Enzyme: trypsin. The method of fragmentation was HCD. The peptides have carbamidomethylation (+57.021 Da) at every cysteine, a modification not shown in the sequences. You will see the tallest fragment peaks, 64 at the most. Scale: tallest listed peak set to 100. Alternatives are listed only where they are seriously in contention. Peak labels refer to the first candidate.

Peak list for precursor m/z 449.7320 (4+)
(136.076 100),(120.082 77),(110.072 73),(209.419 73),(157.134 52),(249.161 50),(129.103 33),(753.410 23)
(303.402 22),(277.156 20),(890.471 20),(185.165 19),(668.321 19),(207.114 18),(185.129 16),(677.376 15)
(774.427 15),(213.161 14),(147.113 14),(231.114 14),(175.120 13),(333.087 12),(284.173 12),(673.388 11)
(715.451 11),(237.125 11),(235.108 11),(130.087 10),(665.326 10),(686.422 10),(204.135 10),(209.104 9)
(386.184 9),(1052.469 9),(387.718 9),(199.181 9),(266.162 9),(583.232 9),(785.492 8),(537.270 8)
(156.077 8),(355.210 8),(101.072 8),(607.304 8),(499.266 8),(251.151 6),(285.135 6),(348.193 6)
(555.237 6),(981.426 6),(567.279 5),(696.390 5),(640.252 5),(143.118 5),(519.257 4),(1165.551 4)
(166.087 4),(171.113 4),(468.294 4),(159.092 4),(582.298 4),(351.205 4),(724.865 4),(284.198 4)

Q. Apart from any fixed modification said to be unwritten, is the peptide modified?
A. None to report.

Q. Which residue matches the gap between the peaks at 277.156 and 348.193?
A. The difference is 71.037, which corresponds to alanine (A), residue mass 71.037.

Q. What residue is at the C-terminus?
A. Lysine (K)

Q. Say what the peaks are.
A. y1 = 147.11; y2 = 284.17; y3 = 355.21; y4 = 468.29; y6 = 696.39; y7 = 753.41; y8 = 890.47; y10++ = 582.30; y12++ = 668.32; y13++ = 724.87; b2 = 277.16; b3 = 348.19; y1-H2O = 129.10; y1-NH3 = 130.09; y2-H2O = 266.16; a2 = 249.16; internal GDC = 333.09; immonium H = 110.07; immonium Y = 136.08

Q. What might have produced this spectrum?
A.
1. IYAIGDCIHGPMLAHK - 0.99

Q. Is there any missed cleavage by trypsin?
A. No site was missed.

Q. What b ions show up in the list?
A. b2 and b3.